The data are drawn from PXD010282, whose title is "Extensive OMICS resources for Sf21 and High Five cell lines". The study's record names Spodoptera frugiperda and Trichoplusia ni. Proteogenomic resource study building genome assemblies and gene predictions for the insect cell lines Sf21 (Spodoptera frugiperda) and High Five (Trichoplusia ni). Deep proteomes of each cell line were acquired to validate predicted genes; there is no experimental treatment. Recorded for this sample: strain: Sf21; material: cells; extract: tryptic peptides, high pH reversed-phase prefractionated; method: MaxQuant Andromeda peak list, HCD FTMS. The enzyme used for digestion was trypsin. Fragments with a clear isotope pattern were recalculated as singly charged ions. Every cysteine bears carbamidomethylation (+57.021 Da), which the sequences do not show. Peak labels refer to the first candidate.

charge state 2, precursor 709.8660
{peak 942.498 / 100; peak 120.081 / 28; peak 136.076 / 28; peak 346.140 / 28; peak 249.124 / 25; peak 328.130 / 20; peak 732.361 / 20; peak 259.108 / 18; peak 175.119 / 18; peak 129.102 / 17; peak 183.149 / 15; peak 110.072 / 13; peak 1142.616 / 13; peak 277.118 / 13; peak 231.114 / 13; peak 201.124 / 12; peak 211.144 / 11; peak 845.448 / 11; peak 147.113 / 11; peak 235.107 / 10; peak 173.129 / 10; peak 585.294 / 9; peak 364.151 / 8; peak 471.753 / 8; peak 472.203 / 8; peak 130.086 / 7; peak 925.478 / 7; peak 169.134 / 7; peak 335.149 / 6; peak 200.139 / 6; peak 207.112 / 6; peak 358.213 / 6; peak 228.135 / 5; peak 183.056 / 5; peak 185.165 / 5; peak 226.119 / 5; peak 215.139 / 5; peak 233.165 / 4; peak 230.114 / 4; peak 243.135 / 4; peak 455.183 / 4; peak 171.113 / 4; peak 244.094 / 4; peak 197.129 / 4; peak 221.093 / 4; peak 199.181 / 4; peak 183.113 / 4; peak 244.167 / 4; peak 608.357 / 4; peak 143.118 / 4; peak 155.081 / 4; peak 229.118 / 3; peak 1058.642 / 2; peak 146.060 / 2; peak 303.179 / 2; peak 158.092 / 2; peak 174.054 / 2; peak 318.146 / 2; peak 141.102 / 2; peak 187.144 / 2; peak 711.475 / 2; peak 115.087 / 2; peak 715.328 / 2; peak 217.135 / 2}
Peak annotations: 175.12: y1+ +R, 335.15: y2+ +C, 585.29: y4+ +LH, 732.36: y5+ +F, 845.45: y6+ +L, 942.50: y7+ +P, 471.75: y7++, 1142.62: y9+ +SL, 277.12: b2+ +EF, 364.15: b3+ +S, 158.09: y1-NH3+, 455.18: y3-NH3+, 715.33: y5-NH3+, 925.48: y7-NH3+, 259.11: b2-H2O+, 346.14: b3-H2O+, 249.12: a2+, 173.13: int. SL-CO, 183.11: int. SL-H2O, 183.15: int. LP-CO, 201.12: int. SL, 207.11: int. FS-CO, 211.14: int. LP, 235.11: int. FS, 358.21: int. PLF, 608.36: int. PLFLH, 110.07: imm. H, 120.08: imm. F
Peptide matches: {"EFSLPLFLHCR": "99%"}
Mods: only the fixed ones
Elemental formula: C66H99N17O16S
Precursor mass error: -0.1 ppm
Explained intensity: 67%
Backbone bonds with an ion: 8 of 10
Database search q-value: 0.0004
Neutral mass: 1417.717 Da